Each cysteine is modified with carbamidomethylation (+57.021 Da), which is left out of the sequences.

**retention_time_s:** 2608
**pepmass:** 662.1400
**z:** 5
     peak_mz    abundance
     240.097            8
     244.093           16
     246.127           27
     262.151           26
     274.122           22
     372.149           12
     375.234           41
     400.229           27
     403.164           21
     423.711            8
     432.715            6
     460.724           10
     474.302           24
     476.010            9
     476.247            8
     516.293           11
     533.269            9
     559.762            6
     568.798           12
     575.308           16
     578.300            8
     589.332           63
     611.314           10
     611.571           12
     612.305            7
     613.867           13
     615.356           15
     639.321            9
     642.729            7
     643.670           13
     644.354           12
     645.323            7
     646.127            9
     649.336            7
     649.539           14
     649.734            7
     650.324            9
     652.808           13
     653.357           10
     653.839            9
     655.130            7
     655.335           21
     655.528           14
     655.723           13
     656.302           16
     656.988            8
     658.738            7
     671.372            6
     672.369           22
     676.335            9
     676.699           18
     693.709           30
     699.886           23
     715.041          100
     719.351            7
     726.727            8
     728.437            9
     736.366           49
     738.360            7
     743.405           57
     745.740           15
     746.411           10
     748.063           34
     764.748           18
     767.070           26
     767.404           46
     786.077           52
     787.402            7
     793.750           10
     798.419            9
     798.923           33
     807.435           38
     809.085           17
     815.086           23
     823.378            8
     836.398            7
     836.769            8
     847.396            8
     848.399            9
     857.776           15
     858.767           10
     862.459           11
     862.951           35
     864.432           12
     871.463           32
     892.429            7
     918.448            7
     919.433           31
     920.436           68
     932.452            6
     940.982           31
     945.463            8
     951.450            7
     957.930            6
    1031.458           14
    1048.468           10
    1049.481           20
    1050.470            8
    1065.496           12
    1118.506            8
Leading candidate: RKDPDRPAEAPPVRM(+15.99)PVVDVGGSQM(+15.99)DVISR (confidence 99%)
Explained intensity: 41% | Bond coverage: 17 of 29 | From protein: ATP-dependent Clp protease proteolytic subunit (clpP, D8LGQ4) | Species: Ectocarpus siliculosus | Neutral mass: 3305.664 Da
Fragment matches:
ion	m/z
y2	262.151
y3	375.234
b3	400.229
y7-H2O^2	423.711
y7^2	432.715
y4	474.302
b9^2	533.269
b10^2	568.798
b15^3	578.300
y5	589.332
b5	612.305
b17^3	643.670
prec-CH4SO^5	649.336
prec-CH4SO^5 isotope	649.539
prec-CH4SO^5 2nd isotope	649.734
prec-NH3^5	658.738
y6-CH4SO	672.369
b18^3	676.699
b19^3	715.041
y6	736.366
b20^3	748.063
b21^3	767.070
b21^3 isotope	767.404
b22^3	786.077
b23^3	815.086
y7-NH3	847.396
b24^3	857.776
y7	864.432
y8	951.450
y10-NH3	1048.468
y10	1065.496

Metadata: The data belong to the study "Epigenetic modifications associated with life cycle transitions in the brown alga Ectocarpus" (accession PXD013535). Organism(s): Ectocarpus siliculosus. Experimental condition: strain: Ec32; material: histones from isolated nuclei; extract: acid-extracted histones, SDS-PAGE gel band, protease digest. Enzyme: trypsin. Precursors were fragmented using HCD; instrument: Q Exactive HF-X.